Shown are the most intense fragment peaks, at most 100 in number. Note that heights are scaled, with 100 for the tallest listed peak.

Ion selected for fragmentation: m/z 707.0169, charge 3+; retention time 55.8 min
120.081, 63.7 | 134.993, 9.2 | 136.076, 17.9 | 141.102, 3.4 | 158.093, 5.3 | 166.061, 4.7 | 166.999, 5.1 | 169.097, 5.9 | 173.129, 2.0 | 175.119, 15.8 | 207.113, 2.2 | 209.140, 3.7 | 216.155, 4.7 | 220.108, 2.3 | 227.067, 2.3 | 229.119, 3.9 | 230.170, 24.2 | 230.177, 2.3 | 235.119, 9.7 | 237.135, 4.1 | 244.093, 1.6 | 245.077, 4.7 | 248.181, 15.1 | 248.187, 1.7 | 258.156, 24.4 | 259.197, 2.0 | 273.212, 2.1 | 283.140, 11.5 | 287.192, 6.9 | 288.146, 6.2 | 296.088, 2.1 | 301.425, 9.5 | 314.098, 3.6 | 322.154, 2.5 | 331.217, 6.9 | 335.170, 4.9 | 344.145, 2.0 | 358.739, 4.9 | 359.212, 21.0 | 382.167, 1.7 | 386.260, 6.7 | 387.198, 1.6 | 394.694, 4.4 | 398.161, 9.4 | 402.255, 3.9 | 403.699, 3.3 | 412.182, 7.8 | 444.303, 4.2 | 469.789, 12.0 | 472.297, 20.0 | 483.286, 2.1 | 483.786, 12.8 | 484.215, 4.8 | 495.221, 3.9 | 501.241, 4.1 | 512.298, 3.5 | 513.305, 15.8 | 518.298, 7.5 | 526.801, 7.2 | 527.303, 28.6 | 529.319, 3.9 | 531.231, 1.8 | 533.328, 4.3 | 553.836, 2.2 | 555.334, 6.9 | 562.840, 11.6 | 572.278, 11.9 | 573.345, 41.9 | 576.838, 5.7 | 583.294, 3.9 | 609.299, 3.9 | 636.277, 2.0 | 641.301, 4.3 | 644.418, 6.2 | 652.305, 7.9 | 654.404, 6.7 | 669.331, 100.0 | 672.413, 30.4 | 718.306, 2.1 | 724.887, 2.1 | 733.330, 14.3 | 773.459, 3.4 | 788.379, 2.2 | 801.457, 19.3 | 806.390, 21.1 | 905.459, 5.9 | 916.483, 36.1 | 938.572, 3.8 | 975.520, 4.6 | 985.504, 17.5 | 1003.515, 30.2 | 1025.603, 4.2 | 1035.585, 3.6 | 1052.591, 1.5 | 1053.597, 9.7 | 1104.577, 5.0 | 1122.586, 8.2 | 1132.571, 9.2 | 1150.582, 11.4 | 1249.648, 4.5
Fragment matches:
175.119: y1 +R
322.154: y2 +M(+15.99)
636.277: y5 +ANE
733.330: y6 +P
359.212: b1 +(+229.16)-E
472.297: b2 +I
573.345: b3 +T
672.413: b4 +V
801.457: b5 +E
916.483: b6 +D
1003.515: b7 +S
1150.582: b8 +F
1249.648: b9 +V
158.093: y1-NH3
258.156: y2-CH4SO
387.198: y3-CH4SO
501.241: y4-CH4SO
572.278: y5-CH4SO
669.331: y6-CH4SO
806.390: y7-CH4SO
905.459: y8-CH4SO
555.334: b3-H2O
654.404: b4-H2O
985.504: b7-H2O
1132.571: b8-H2O
331.217: a1
444.303: a2
644.418: a4
773.459: a5
975.520: a7
1122.586: a8
283.140: int PAN
344.145: int VED
412.182: int PANE
120.081: Imm-F
230.170: whole tag
Proposed peptide: (+229.16)-EITVEDSFVHPANEM(+15.99)R
Assignment confidence: very high, 99%
PTMs: a TMT 6/10/11-plex tag on the N-terminus and oxidation on M15
Chemical formula: C88[13C]4H144N23[15N]O31S
Share of listed intensity explained: 63%
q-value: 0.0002
Taxon: Mus musculus
Observed mass: 2118.029 Da
Order not shown by the fragments: A12-E14

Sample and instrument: Sample organism: Mus musculus. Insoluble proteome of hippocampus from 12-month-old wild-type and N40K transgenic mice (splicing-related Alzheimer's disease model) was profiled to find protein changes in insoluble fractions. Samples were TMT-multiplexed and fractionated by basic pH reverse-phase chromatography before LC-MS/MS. The protein sample was treated with trypsin for digestion. Measured on Q Exactive HF (HCD).